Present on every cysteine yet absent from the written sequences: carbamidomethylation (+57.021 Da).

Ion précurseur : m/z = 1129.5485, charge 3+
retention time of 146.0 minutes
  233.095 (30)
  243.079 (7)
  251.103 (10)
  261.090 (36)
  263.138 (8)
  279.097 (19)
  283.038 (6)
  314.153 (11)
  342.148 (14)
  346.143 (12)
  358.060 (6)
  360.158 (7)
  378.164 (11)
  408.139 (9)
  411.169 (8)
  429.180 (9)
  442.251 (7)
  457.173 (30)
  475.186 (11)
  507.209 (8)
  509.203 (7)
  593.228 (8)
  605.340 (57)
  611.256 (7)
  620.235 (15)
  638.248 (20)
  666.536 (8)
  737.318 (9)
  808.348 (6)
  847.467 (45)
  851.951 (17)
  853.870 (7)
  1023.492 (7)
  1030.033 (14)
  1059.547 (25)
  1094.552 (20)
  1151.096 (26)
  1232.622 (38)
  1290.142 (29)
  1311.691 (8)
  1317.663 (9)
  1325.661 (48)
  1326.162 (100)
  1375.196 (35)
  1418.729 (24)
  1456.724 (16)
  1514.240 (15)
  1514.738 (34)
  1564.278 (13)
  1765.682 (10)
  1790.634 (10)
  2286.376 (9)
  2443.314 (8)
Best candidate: EMVDYVADYLENIEQRPVYPDLEPGYLR (confidence 99%)
Chemical formula: C153H228N36O49S; Monoisotopic mass: 3385.6177 Da; Precursor error: +1.8 ppm; Intensity explained: 83%; Cleavages seen: 15 of 27; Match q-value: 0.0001; Source protein: Aromatic-L-amino-acid decarboxylase (DDC, A0A671XEJ5); Location: 12-39
Annotated peaks:
  233.095 a2
  243.079 b2-H2O
  251.103 int. DY-CO
  261.090 b2
  263.138 int. YV
  279.097 int. DY
  342.148 b3-H2O
  346.143 int. MVD
  360.158 b3
  378.164 int. VDY
  457.173 b4-H2O
  475.186 b4
  509.203 int. MVDY
  605.340 y5
  620.235 b5-H2O
  638.248 b5
  737.318 b6
  808.348 b7
  847.467 y7
  851.951 y14^2
  1030.033 y17^2
  1059.547 y9
  1094.552 y18^2
  1151.096 y19^2
  1232.622 y20^2
  1290.142 y21^2
  1325.661 y22^2
  1326.162 y22^2+i
  1375.196 y23^2
  1418.729 y12
  1456.724 y24^2
  1514.240 y25^2
  1514.738 y25^2+i

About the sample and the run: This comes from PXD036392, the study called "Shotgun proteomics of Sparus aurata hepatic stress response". Taxonomy: Sparus aurata. Sample details: material: liver; trial: overcrowding; time: 54 days. The proteins had been digested by trypsin. Note that the instrument was Q Exactive.